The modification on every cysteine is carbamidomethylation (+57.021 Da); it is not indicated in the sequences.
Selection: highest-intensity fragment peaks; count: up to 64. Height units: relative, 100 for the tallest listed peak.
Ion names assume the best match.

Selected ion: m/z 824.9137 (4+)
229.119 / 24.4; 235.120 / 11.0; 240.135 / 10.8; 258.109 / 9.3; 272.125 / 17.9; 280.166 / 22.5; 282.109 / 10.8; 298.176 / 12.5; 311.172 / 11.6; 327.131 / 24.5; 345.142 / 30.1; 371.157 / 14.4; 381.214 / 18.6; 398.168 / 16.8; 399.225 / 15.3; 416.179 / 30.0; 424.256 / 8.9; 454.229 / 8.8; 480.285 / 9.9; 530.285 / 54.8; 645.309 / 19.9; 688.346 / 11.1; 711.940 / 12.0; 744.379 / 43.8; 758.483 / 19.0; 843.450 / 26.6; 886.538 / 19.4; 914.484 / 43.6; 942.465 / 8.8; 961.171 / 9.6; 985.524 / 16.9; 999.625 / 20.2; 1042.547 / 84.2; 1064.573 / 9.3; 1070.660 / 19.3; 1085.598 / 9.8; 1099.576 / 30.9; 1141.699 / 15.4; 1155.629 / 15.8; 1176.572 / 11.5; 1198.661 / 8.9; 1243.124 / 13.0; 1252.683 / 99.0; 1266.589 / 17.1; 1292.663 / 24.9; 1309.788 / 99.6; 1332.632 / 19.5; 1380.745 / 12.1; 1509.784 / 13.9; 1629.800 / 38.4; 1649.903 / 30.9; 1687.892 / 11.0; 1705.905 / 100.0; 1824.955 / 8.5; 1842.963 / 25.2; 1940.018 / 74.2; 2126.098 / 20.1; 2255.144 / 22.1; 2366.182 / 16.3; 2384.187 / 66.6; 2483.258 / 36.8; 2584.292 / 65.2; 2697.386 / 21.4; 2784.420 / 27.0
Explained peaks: 229.119 (int VE) | 235.120 (int PH) | 258.109 (int EQ) | 272.125 (int AEA) | 280.166 (int PSI-H2O) | 298.176 (int PSI) | 327.131 (b4-H2O) | 345.142 (b4) | 398.168 (b5-H2O) | 399.225 (int PSIT) | 416.179 (b5) | 454.229 (int PVEQ) | 530.285 (y4) | 645.309 (y5) | 688.346 (int PHPVEQ) | 744.379 (y6) | 843.450 (y7) | 914.484 (y8) | 961.171 (y26+++) | 985.524 (y9) | 1042.547 (y10) | 1155.629 (y11) | 1252.683 (y12) | 1292.663 (y23++) | 1380.745 (y13) | 1509.784 (y14) | 1687.892 (y16-H2O) | 1705.905 (y16) | 1824.955 (y17-H2O) | 1842.963 (y17) | 1940.018 (y18) | 2126.098 (y19) | 2255.144 (y20) | 2366.182 (y21-H2O) | 2384.187 (y21) | 2483.258 (y22) | 2584.292 (y23) | 2697.386 (y24) | 2784.420 (y25)
First choice: SGAEAPSITVEEWPHPVEQPLGAAVVDHFAR (99%)
Mods: none; Mass error: -0.2 ppm; Protein match: Ribosomal RNA small subunit methyltransferase C (rsmC, A0ABY3Z1P8); Location: 373-403; Protein's organism: Streptomyces rimosus; Precursor neutral mass: 3295.626 Da; Stretches of unproven order: S1-E4, P16-V17, H28-R31

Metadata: The sample material stems from Streptomyces rimosus subsp. rimosus. Experimental condition: material: cells. Peptides were generated by digestion with trypsin. Source instrument: Q Exactive HF. Multiply charged fragments may be listed at their singly charged m/z, since the data were charge-deconvoluted.